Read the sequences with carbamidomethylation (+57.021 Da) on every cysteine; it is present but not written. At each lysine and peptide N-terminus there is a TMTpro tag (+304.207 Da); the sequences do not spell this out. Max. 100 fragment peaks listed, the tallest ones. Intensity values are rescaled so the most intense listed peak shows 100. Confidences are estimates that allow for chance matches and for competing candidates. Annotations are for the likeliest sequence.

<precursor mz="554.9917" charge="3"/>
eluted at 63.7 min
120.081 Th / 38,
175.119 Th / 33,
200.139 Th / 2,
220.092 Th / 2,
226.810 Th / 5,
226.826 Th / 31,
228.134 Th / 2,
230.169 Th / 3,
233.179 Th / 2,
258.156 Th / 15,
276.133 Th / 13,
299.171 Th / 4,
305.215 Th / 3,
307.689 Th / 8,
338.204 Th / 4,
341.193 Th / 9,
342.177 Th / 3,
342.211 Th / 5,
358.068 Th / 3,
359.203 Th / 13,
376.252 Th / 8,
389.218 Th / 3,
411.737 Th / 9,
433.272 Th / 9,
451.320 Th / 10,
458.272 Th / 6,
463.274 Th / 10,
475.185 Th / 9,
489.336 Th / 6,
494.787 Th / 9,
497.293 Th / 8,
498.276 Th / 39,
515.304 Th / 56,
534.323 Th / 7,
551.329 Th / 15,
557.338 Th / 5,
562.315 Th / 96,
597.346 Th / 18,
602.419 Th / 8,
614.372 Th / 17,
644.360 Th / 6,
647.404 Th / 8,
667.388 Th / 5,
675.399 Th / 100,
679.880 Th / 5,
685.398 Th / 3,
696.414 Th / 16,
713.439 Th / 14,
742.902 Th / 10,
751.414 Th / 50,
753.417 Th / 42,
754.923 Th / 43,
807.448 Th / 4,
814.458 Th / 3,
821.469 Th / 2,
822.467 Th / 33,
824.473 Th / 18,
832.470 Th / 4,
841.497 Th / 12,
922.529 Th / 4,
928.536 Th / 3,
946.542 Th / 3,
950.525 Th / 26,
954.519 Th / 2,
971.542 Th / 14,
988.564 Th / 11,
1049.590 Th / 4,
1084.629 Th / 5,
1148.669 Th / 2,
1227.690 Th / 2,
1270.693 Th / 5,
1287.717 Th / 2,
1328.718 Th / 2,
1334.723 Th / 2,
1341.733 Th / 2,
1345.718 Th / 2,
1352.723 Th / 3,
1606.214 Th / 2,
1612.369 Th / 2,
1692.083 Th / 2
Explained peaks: 175.119 -> y1 +R; 515.304 -> y4 +PSR; 258.156 -> y4^2; 614.372 -> y5 +V; 307.689 -> y5^2; 713.439 -> y6 +V; 841.497 -> y7 +Q; 988.564 -> y8 +F; 494.787 -> y8^2; 551.329 -> y9^2 +I; 1287.717 -> y11 +GE; 644.360 -> y11^2; 376.252 -> b1 +A; 433.272 -> b2 +G; 562.315 -> b3 +E; 675.399 -> b4 +I; 822.467 -> b5 +F; 950.525 -> b6 +Q; 1049.590 -> b7 +V; 1148.669 -> b8 +V; 497.293 -> y4-H2O; 498.276 -> y4-NH3; 597.346 -> y5-NH3; 696.414 -> y6-NH3; 824.473 -> y7-NH3; 971.542 -> y8-NH3; 1084.629 -> y9-NH3; 1270.693 -> y11-NH3; 534.323 -> a3; 647.404 -> a4; 922.529 -> a6; 200.139 -> internal QV-CO; 228.134 -> internal QV; 276.133 -> internal FQ; 341.193 -> internal PSR; 389.218 -> internal IFQ; 120.081 -> imm F; 305.215 -> tag ion
Peptide call: AGEIFQVVPSRR
Conf.: very strong, 99%
Runners-up: none close
Modified residues: only the fixed ones | Molecular formula: C68[13C]7H124N20[15N]2O20 | Monoisotopic mass: 1661.9538 Da | Error: -0.3 ppm | Bond coverage: 9 of 11 | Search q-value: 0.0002 | Measured neutral mass: 1661.953 Da

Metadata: Proteins were subjected to digestion with trypsin. Measurements were performed with Orbitrap Fusion Lumos as the instrument.